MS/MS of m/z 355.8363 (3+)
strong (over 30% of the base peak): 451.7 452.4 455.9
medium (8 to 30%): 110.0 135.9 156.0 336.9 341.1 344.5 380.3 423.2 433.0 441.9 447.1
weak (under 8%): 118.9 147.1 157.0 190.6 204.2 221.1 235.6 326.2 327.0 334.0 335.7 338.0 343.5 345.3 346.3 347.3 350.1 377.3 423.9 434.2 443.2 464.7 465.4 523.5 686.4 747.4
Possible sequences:
- YGRPPDSHH	99%
Modifications: none
Precursor mass error: +7.8 ppm
Matched intensity: 48%
Backbone bonds with an ion: 5 of 8
Protein match: Serine/arginine-rich splicing factor 2 (SRSF2, Q01130)
Peptide ends: one end was not made by the enzyme
Stretches of unproven order: P4-D6, S7-H8
Peak assignments:
Imm-H: 110.0
y1: 156.0
b2: 221.1
b3: 377.3
y3: 380.3
y7++: 423.2
b8-H2O++ or b8-NH3++: 447.1
y8++: 451.7
b8++: 455.9
b6: 686.4

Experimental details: The sample under study is from Homo sapiens. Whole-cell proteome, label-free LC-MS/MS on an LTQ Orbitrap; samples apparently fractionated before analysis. Sample details: strain: ABC-1; material: cells; health: lung adenocarcinoma. Digestion was done with trypsin. Spectra from LTQ Orbitrap, fragmentation method CID. Low-resolution MS/MS; allow 0.5 m/z on fragment masses.